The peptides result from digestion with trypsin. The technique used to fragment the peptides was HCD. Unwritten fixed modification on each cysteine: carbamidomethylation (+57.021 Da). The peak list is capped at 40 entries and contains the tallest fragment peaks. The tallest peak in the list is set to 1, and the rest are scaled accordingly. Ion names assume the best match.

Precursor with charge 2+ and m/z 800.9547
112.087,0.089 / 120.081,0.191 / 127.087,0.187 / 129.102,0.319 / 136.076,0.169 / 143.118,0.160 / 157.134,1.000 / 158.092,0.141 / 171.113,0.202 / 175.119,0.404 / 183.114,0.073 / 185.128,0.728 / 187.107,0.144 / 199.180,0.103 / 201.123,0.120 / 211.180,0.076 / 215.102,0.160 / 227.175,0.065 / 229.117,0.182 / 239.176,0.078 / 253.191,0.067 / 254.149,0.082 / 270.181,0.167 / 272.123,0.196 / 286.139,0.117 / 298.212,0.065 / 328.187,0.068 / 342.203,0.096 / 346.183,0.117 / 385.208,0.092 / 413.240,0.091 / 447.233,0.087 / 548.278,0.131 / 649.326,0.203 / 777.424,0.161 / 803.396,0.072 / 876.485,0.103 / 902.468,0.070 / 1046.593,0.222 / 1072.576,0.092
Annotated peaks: -
Candidate peptides: not identified
Measured neutral mass: 1599.895 Da